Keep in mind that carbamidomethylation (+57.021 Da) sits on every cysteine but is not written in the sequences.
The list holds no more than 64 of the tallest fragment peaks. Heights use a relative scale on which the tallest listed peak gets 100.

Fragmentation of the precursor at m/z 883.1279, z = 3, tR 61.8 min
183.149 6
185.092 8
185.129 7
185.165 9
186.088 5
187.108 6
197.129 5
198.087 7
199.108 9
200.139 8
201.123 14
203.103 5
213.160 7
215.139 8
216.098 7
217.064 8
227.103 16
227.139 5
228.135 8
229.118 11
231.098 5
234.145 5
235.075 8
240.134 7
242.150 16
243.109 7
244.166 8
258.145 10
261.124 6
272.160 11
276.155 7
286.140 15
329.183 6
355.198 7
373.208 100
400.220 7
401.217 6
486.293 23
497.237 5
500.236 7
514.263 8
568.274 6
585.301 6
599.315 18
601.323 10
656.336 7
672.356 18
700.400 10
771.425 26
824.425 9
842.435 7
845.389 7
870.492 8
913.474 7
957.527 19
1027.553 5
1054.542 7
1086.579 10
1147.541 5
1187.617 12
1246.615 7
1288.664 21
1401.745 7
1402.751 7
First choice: SALQNAASVASM(+15.99)VLTTESVVADIPEK 0.99
Chemical formula: C112H191N29O42S; Explained intensity: 81%; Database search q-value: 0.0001; From protein: Chaperonin GroEL (groEL, P48212); Precursor neutral mass: 2646.362 Da; Order taken from the database: S1-L3, S8-V9, T16-E17, E25-K26
Assigned peaks:
y2	276.16
y3	373.21
y3^2+	187.11
y4	486.29
y5	601.32
y6	672.36
y7	771.43
y8	870.49
y9	957.53
y11	1187.62
y12	1288.66
y13	1401.75
y15^2+	824.43
b3	272.16
b4	400.22
b5	514.26
b6	585.30
b7	656.34
b9	842.44
b10	913.47
b12	1147.54
b13	1246.62
y2-18	258.15
y3-18	355.20
b5-17	497.24
b6-17	568.27
a3	244.17
internal TT-18	185.09
internal AL	185.13
internal VL-28	185.17
internal NA	186.09
internal LT-18	197.13
internal PE-28	199.11
internal DI-28	201.12
internal TT	203.10
internal VL	213.16
internal LT	215.14
internal SM(+15.99)-18	217.06
internal PE	227.10
internal DI	229.12
internal TE	231.10
internal SM(+15.99)	235.08
internal LQ	242.15
internal QN	243.11
internal VAD	286.14
internal AASV	329.18
y13 iso1	1402.75

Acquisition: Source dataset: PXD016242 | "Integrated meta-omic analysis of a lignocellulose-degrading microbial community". Proteins were subjected to digestion with trypsin. Precursors were fragmented using HCD; instrument: Q Exactive.